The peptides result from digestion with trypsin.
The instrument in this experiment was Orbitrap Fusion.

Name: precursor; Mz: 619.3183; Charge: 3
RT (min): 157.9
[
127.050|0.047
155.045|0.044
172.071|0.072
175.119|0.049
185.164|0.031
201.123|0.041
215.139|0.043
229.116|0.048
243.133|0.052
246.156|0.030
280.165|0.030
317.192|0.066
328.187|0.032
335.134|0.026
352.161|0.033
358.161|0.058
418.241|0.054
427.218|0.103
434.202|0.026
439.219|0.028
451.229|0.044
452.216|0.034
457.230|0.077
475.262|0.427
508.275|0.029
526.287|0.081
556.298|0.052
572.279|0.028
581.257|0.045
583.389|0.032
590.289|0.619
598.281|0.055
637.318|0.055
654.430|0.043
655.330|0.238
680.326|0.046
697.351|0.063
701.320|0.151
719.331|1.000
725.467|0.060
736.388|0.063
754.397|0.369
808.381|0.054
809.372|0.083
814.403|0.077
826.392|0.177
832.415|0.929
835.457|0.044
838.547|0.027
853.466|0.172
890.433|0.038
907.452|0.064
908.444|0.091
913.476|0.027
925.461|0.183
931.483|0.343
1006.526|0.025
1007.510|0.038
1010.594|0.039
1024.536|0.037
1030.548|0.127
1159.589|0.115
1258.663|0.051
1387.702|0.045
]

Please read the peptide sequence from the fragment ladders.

Neutral mass 1854.933 Da (precursor m/z 619.3183, 3+).

y ions in order from the C-terminus, measured from water plus a proton (19.018):
y1 175.119: +156.101 = R
y2 246.156: +71.037 = A
y3 317.192: +71.036 = A
y4 418.241: +101.049 = T
y5 475.262: +57.021 = G
y6 590.289: +115.027 = D
y7 719.331: +129.042 = E
y8 832.415: +113.084 = L/I
y9 931.483: +99.068 = V
y10 1030.548: +99.065 = V
y11 1159.589: +129.041 = E
y12 1258.663: +99.074 = V
y13 1387.702: +129.039 = E
From the end of the y ladder to the whole peptide (MH+): 468.24 = a gap of unknown composition

Stepping through the b ions from the N-terminus, beginning from a proton (1.007):
b2 172.071: +171.064 = a gap that fits G + N (order open)
b(n) 598.281: +426.210 = a gap of unknown composition
b(n) 697.351: +99.070 = V
b(n) 826.392: +129.041 = E
b(n) 925.461: +99.069 = V
b(n) 1024.536: +99.075 = V

Given the precursor mass, the b ion at 172.071 and the y ion at 1387.702 break bonds that are 297.17 apart: a gap of unknown composition

These singly charged ions give only part of the sequence: (171.064 Da)(297.17 Da)EVEVVLEDGTAAR. Any L could be I.

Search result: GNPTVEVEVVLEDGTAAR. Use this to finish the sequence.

Gap 171.064 -> GN (171.064)
Gap 297.17 -> PTV (297.169)
The peptide's calculated mass is 1854.932 Da.

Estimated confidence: 0.99
Annotation: 175.119 -> y1, 246.156 -> y2, 317.192 -> y3, 418.241 -> y4, 475.262 -> y5, 590.289 -> y6, 719.331 -> y7, 832.415 -> y8, 931.483 -> y9, 1030.548 -> y10, 1159.589 -> y11, 1258.663 -> y12, 1387.702 -> y13, 172.071 -> b2, 598.281 -> b6, 697.351 -> b7, 826.392 -> b8, 925.461 -> b9, 1024.536 -> b10, 572.279 -> y6-H2O, 701.320 -> y7-H2O, 814.403 -> y8-H2O, 913.476 -> y9-H2O, 155.045 -> b2-NH3, 352.161 -> b4-H2O, 451.229 -> b5-H2O, 452.216 -> b5-NH3, 581.257 -> b6-NH3, 680.326 -> b7-NH3, 808.381 -> b8-H2O, 809.372 -> b8-NH3, 907.452 -> b9-H2O, 1006.526 -> b10-H2O, 1007.510 -> b10-NH3, 201.123 -> internal TV, 215.139 -> internal LE-CO, 229.116 -> internal VE, 243.133 -> internal LE, 328.187 -> internal VEV, 358.161 -> internal EVE, 427.218 -> internal PTVE, 457.230 -> internal VEVE, 526.287 -> internal PTVEV, 655.330 -> internal PTVEVE